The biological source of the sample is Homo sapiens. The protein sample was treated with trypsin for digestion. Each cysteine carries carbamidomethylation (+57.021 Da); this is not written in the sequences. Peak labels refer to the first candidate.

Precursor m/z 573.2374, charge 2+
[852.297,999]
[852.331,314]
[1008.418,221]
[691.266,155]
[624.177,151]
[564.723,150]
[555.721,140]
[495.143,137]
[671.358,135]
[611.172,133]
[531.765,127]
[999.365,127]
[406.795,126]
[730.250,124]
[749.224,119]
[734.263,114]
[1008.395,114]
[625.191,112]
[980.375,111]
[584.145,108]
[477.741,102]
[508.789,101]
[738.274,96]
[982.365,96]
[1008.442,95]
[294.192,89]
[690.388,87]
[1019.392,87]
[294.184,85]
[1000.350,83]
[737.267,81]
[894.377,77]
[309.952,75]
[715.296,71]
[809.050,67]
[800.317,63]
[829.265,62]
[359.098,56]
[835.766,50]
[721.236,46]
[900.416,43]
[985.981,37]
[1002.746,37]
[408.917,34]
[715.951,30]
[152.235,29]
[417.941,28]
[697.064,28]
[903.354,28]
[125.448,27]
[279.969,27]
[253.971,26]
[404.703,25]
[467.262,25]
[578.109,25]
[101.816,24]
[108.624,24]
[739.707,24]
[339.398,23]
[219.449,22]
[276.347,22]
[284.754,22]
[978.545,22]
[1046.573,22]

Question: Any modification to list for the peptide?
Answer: Yes - phosphorylation on Y3.

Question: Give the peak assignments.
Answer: 294.184 (y2), 894.377 (y6), 1008.418 (y7), 495.143 (b3), 624.177 (b4), 737.267 (b5), 852.297 (b6), 999.365 (b7), 564.723 (prec-NH3^2)

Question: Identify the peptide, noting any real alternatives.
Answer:
  HNY(ph)ELDFK 99%